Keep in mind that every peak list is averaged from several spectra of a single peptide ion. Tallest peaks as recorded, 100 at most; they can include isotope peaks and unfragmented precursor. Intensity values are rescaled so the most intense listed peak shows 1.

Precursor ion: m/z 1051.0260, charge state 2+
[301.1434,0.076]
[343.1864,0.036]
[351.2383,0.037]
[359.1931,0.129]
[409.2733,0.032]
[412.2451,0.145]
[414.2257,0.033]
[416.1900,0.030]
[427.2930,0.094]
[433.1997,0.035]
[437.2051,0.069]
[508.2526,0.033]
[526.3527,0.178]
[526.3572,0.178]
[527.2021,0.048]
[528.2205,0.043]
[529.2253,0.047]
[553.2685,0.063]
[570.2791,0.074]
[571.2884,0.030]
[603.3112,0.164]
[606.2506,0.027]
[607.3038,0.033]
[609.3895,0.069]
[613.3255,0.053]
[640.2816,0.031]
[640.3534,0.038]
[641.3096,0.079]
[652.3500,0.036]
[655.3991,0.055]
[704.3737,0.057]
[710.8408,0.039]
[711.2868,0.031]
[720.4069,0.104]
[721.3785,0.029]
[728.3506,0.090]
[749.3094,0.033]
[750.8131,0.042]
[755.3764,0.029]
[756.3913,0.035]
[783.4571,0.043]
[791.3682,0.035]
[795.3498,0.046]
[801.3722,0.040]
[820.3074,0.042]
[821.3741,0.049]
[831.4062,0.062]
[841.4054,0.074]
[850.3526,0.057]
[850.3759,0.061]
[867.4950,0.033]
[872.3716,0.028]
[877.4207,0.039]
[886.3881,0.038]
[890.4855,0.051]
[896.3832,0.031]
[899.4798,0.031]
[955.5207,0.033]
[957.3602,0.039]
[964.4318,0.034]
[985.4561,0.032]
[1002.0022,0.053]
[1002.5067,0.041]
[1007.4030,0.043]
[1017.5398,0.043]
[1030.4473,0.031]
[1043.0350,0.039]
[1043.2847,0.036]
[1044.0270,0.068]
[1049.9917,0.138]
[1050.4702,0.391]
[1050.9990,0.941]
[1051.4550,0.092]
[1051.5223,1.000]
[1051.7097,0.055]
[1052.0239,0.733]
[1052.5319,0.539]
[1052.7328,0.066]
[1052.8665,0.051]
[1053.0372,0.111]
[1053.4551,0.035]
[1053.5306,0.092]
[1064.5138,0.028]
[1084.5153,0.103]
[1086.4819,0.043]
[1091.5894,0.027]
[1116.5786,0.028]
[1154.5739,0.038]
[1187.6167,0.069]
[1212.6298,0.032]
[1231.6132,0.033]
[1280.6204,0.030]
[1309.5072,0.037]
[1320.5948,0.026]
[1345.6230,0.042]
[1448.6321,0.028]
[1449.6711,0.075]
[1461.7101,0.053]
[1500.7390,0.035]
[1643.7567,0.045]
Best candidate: AGAEIQASGEAVYVDDIPAPK
How sure: confident
Modifications: none; Chemical formula: C92H145N23O33; Cleavages seen: 9 of 20; Order taken from the database: A1-Q6, G9-E10, Y13-V14, D16-I17, P18-K21
Interpreted peaks: 412.2451 -> y4; 553.2685 -> b6-NH3; 570.2791 -> b6; 571.2884 -> b6 13C; 613.3255 -> a7; 640.3534 -> y6; 641.3096 -> b7; 728.3506 -> b8; 755.3764 -> y7; 821.3741 -> y16-H2O²⁺; 896.3832 -> b10-H2O; 985.4561 -> b11; 1017.5398 -> y9; 1050.9990 -> precursor²⁺; 1084.5153 -> b12; 1116.5786 -> y10; 1187.6167 -> y11; 1461.7101 -> b15

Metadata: The material is from Zea mays. For these spectra the fragmentation method was CID.